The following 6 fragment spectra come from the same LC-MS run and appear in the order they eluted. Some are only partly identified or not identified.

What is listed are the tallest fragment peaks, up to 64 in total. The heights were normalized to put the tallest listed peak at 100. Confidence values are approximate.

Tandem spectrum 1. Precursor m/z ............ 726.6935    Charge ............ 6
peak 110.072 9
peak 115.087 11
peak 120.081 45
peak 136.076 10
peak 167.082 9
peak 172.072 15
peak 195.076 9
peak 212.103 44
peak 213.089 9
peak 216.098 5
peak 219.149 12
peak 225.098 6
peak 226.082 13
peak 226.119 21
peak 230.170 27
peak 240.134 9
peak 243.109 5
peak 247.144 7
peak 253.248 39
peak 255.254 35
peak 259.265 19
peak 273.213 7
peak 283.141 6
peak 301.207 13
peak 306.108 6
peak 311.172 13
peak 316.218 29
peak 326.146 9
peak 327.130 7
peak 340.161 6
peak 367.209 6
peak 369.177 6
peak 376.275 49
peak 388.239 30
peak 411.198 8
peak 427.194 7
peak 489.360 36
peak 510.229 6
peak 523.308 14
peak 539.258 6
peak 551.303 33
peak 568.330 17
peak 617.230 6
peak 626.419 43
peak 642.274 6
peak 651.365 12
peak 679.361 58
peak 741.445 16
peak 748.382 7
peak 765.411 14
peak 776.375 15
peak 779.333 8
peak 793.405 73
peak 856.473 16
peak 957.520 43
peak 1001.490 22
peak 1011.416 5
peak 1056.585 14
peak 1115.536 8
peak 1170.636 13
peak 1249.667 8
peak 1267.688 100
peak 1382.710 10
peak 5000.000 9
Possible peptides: unassigned
Seems to contain ions of: [+229.1629]-ASYQNPQGGAQNENDPNNTTIFVGNLDPNVTDDHLK[+229.1629] [z=6] - y1 376.275, b2 388.239, y2 489.360, b3 551.303, y3 626.419, b4 679.361, y4 741.445, b5 793.405, y5 856.473, y6 957.520, y7 1056.585, y8 1170.636, y9 1267.688, y10 1382.710

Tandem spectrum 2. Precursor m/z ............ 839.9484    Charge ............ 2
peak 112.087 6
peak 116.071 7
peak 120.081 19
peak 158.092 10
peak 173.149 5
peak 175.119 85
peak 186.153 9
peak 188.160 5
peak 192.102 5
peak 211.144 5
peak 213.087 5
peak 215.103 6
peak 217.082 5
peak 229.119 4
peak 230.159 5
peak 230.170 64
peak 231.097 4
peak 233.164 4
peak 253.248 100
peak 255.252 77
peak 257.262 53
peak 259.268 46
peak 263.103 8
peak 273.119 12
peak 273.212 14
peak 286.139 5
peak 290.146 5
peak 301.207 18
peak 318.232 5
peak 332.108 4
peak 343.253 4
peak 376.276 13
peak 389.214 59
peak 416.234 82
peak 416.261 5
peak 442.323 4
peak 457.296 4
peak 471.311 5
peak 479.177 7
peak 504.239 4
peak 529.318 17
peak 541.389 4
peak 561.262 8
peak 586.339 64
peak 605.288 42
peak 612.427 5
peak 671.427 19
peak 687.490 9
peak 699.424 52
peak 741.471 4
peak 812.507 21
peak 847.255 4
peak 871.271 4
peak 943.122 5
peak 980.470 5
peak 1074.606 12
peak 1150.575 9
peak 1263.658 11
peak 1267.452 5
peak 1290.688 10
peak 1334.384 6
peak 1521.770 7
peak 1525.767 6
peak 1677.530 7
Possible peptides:
1. [+229.1629]-ADLGIIFDTDVDR | 99%
Modifications: a TMT 6/10/11-plex tag on the N-terminus
Molecular formula: C71[13C]4H120N17[15N]O25
Protein match: phosphoglucomutase (alpha-D-glucose-1,6-bisphosphate-dependent) (KIW84_064953, A0A9D5A9R0)
Fragment ions:
peak 112.087 6 imm R-NH3
peak 116.071 7 unassigned
peak 120.081 19 imm F
peak 158.092 10 y1-NH3
peak 173.149 5 unassigned
peak 175.119 85 y1
peak 186.153 9 unassigned
peak 188.160 5 unassigned
peak 192.102 5 unassigned
peak 211.144 5 unassigned
peak 213.087 5 unassigned
peak 215.103 6 int DV
peak 217.082 5 int DT
peak 229.119 4 int DL
peak 230.159 5 unassigned
peak 230.170 64 tag ion
peak 231.097 4 unassigned
peak 233.164 4 unassigned
peak 253.248 100 unassigned
peak 255.252 77 unassigned
peak 257.262 53 unassigned
peak 259.268 46 unassigned
peak 263.103 8 int FD
peak 273.119 12 y2-NH3
peak 273.212 14 a1
peak 286.139 5 int DLG
peak 290.146 5 y2
peak 301.207 18 b1
peak 318.232 5 unassigned
peak 332.108 4 int DTD
peak 343.253 4 unassigned
peak 376.276 13 unassigned
peak 389.214 59 y3
peak 416.234 82 b2
peak 416.261 5 unassigned
peak 442.323 4 unassigned
peak 457.296 4 unassigned
peak 471.311 5 unassigned
peak 479.177 7 int FDTD
peak 504.239 4 y4
peak 529.318 17 b3
peak 541.389 4 unassigned
peak 561.262 8 unassigned
peak 586.339 64 b4
peak 605.288 42 y5
peak 612.427 5 unassigned
peak 671.427 19 a5
peak 687.490 9 unassigned
peak 699.424 52 b5
peak 741.471 4 unassigned
peak 812.507 21 b6
peak 847.255 4 unassigned
peak 871.271 4 unassigned
peak 943.122 5 unassigned
peak 980.470 5 y8
peak 1074.606 12 b8
peak 1150.575 9 y10
peak 1263.658 11 y11
peak 1267.452 5 unassigned
peak 1290.688 10 b10
peak 1334.384 6 unassigned
peak 1521.770 7 unassigned
peak 1525.767 6 unassigned
peak 1677.530 7 unassigned

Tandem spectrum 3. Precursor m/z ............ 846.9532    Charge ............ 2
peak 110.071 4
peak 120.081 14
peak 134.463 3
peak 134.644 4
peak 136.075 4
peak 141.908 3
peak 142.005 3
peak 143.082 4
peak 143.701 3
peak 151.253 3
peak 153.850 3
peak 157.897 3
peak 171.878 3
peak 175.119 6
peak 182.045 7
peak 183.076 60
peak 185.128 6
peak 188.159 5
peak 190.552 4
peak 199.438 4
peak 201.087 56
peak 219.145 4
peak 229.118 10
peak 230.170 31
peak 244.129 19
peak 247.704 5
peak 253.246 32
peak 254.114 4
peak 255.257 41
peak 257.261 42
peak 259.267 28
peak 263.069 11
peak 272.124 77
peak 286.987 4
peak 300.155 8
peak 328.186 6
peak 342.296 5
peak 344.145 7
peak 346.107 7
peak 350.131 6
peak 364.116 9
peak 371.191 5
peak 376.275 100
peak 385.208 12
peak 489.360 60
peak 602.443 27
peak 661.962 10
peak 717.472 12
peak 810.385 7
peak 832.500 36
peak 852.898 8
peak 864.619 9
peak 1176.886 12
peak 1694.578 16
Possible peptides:
1. [+42.0106]-SAALDM[+15.9949]TLDDIIK[+229.1629] | 99%
Modifications: acetylation on the N-terminus, oxidation on M6 and a TMT 6/10/11-plex tag on K13
Molecular formula: C70[13C]4H126N15[15N]O26S
Protein match: THO complex subunit 4A (KIW84_075973, A0A9D4VV41)
Fragment ions:
peak 110.071 4 unassigned
peak 120.081 14 unassigned
peak 134.463 3 unassigned
peak 134.644 4 unassigned
peak 136.075 4 unassigned
peak 141.908 3 unassigned
peak 142.005 3 unassigned
peak 143.082 4 int AA
peak 143.701 3 unassigned
peak 151.253 3 unassigned
peak 153.850 3 unassigned
peak 157.897 3 unassigned
peak 171.878 3 unassigned
peak 175.119 6 unassigned
peak 182.045 7 unassigned
peak 183.076 60 b2-H2O
peak 185.128 6 int AL
peak 188.159 5 unassigned
peak 190.552 4 unassigned
peak 199.438 4 unassigned
peak 201.087 56 b2
peak 219.145 4 unassigned
peak 229.118 10 int LD
peak 230.170 31 tag ion
peak 244.129 19 a3
peak 247.704 5 unassigned
peak 253.246 32 unassigned
peak 254.114 4 b3-H2O
peak 255.257 41 unassigned
peak 257.261 42 unassigned
peak 259.267 28 unassigned
peak 263.069 11 int DM[+15.9949]
peak 272.124 77 b3
peak 286.987 4 unassigned
peak 300.155 8 int ALD
peak 328.186 6 unassigned
peak 342.296 5 unassigned
peak 344.145 7 int LDD
peak 346.107 7 int DM[+15.9949]T-H2O
peak 350.131 6 unassigned
peak 364.116 9 int DM[+15.9949]T
peak 371.191 5 int AALD
peak 376.275 100 y1
peak 385.208 12 b4
peak 489.360 60 y2
peak 602.443 27 y3
peak 661.962 10 unassigned
peak 717.472 12 y4
peak 810.385 7 unassigned
peak 832.500 36 y5
peak 852.898 8 unassigned
peak 864.619 9 unassigned
peak 1176.886 12 unassigned
peak 1694.578 16 unassigned

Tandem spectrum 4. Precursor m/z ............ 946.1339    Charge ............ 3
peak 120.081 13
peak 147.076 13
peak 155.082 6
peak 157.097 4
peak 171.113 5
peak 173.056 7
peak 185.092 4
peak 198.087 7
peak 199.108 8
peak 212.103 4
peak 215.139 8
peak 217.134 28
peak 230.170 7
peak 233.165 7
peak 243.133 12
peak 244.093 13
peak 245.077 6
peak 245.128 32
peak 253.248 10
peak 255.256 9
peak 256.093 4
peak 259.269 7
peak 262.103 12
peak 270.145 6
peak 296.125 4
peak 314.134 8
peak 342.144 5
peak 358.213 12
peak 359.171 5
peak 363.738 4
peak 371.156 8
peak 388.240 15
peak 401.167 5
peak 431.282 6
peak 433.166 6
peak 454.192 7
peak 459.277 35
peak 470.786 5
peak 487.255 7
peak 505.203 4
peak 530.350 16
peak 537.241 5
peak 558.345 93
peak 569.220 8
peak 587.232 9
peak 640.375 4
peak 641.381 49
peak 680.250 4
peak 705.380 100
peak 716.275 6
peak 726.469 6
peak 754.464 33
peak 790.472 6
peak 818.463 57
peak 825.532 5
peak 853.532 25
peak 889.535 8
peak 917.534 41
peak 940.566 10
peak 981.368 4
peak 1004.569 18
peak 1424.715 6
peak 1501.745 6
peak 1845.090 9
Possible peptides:
1. [+229.1629]-GTAVM[+15.9949]LVSPTDGTDEIANPFIEADGA | 90%
Modifications: a TMT 6/10/11-plex tag on the N-terminus and oxidation on M5
Molecular formula: C119[13C]4H195N28[15N]O45S
Protein match: Sm-like protein lsm7 (KIW84_044960, A0A9D5AR30)
Fragment ions:
peak 120.081 13 imm F
peak 147.076 13 y2
peak 155.082 6 unassigned
peak 157.097 4 int SP-CO
peak 171.113 5 int AV
peak 173.056 7 int DG
peak 185.092 4 int SP
peak 198.087 7 unassigned
peak 199.108 8 int PT
peak 212.103 4 int NP
peak 215.139 8 int EI-CO
peak 217.134 28 int PF-CO
peak 230.170 7 tag ion
peak 233.165 7 unassigned
peak 243.133 12 int EI
peak 244.093 13 y3-H2O
peak 245.077 6 int DE
peak 245.128 32 int PF
peak 253.248 10 unassigned
peak 255.256 9 unassigned
peak 256.093 4 unassigned
peak 259.269 7 unassigned
peak 262.103 12 y3
peak 270.145 6 unassigned
peak 296.125 4 int PTD-H2O
peak 314.134 8 int PTD
peak 342.144 5 unassigned
peak 358.213 12 int PFI
peak 359.171 5 int NPF
peak 363.738 4 unassigned
peak 371.156 8 int PTDG
peak 388.240 15 b2
peak 401.167 5 int SPTD
peak 431.282 6 a3
peak 433.166 6 unassigned
peak 454.192 7 unassigned
peak 459.277 35 b3
peak 470.786 5 unassigned
peak 487.255 7 int PFIE
peak 505.203 4 unassigned
peak 530.350 16 a4
peak 537.241 5 unassigned
peak 558.345 93 b4
peak 569.220 8 unassigned
peak 587.232 9 int PTDGTD
peak 640.375 4 unassigned
peak 641.381 49 b5-CH4SO
peak 680.250 4 unassigned
peak 705.380 100 b5
peak 716.275 6 unassigned
peak 726.469 6 unassigned
peak 754.464 33 b6-CH4SO
peak 790.472 6 a6
peak 818.463 57 b6
peak 825.532 5 unassigned
peak 853.532 25 b7-CH4SO
peak 889.535 8 a7
peak 917.534 41 b7
peak 940.566 10 b8-CH4SO
peak 981.368 4 unassigned
peak 1004.569 18 b8
peak 1424.715 6 unassigned
peak 1501.745 6 unassigned
peak 1845.090 9 unassigned

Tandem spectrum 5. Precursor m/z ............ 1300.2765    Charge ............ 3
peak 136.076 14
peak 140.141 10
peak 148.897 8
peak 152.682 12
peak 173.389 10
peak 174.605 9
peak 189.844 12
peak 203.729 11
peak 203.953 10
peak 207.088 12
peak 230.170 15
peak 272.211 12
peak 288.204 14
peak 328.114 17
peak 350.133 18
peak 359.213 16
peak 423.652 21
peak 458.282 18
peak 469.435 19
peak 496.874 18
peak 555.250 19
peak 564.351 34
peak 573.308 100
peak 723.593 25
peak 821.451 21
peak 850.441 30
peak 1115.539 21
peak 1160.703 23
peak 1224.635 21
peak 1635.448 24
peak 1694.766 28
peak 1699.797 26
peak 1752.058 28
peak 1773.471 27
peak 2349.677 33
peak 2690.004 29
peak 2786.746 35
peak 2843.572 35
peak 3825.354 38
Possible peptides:
1. [+229.1629]-EVDPTSGEAEDDGVEDEYQLEDLDVVAADYILR | 60%
Fragment ions:
peak 136.076 14 imm Y
peak 140.141 10 unassigned
peak 148.897 8 unassigned
peak 152.682 12 unassigned
peak 173.389 10 unassigned
peak 174.605 9 unassigned
peak 189.844 12 unassigned
peak 203.729 11 unassigned
peak 203.953 10 unassigned
peak 207.088 12 unassigned
peak 230.170 15 tag ion
peak 272.211 12 unassigned
peak 288.204 14 y2
peak 328.114 17 unassigned
peak 350.133 18 int ADY
peak 359.213 16 b1
peak 423.652 21 unassigned
peak 458.282 18 b2
peak 469.435 19 unassigned
peak 496.874 18 unassigned
peak 555.250 19 unassigned
peak 564.351 34 y4
peak 573.308 100 b3
peak 723.593 25 unassigned
peak 821.451 21 y7
peak 850.441 30 unassigned
peak 1115.539 21 b9
peak 1160.703 23 unassigned
peak 1224.635 21 unassigned
peak 1635.448 24 unassigned
peak 1694.766 28 unassigned
peak 1699.797 26 unassigned
peak 1752.058 28 unassigned
peak 1773.471 27 unassigned
peak 2349.677 33 unassigned
peak 2690.004 29 unassigned
peak 2786.746 35 unassigned
peak 2843.572 35 unassigned
peak 3825.354 38 unassigned

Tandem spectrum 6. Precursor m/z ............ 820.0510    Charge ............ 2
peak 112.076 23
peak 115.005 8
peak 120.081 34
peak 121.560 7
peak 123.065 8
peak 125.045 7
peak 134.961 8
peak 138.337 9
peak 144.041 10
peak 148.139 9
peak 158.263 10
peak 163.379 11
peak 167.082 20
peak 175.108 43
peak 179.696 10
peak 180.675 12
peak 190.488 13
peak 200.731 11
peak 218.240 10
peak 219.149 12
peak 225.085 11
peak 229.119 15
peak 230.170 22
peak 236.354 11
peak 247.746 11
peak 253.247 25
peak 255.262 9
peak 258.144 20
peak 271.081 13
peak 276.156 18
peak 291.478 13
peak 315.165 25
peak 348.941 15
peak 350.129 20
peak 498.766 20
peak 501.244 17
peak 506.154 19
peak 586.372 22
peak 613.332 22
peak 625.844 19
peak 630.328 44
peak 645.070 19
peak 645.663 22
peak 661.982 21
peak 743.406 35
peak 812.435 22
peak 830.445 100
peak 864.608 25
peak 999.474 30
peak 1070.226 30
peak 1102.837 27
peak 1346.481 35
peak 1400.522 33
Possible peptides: unidentified

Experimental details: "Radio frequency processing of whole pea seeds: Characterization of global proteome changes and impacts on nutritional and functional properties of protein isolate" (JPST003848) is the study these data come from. Material from Lathyrus oleraceus subsp. oleraceus was analysed. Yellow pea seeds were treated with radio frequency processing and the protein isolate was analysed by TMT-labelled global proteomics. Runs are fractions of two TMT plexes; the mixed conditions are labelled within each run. Digestion enzyme: trypsin. Spectrometer: Q Exactive.